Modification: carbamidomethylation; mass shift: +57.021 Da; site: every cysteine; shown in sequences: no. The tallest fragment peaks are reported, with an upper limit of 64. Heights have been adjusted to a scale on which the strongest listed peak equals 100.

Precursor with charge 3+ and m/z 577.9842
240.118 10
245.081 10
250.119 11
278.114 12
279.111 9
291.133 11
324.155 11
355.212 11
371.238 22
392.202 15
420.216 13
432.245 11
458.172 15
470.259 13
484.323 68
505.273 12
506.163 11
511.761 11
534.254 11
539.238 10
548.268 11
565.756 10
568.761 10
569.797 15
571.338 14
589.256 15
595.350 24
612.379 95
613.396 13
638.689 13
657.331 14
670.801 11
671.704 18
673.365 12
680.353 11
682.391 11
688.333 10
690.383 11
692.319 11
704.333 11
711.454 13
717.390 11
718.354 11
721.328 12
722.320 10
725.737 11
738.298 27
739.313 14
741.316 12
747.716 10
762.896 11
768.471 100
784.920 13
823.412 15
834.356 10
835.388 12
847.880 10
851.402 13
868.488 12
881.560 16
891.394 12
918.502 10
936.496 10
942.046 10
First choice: YNIMSEILGVQIPVR
ID confidence: 99%
Close rivals: none close
Elemental formula: C78H130N20O22S | Matched intensity: 38% | Bonds covered: 7 of 14 | Precursor neutral mass: 1730.931 Da | Stretches of unproven order: Y1-N2, I3-I7, P13-R15
Fragment assignments: y7 = 768.47; y5 = 612.38; y4 = 484.32; y5-NH3 = 595.35; y3 = 371.24; y8 = 881.56; b7 = 851.40; y6 = 711.45; b2 = 278.11; a2 = 250.12; b7-NH3 = 834.36

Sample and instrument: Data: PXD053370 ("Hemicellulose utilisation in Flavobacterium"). The sample analysed here came from Flavobacterium sp. F52. The sample: strain: DSM2064 (UW101); material: whole cells; medium: minimal A medium with xyloglucan. Cleaved with trypsin. MS used: Orbitrap Fusion.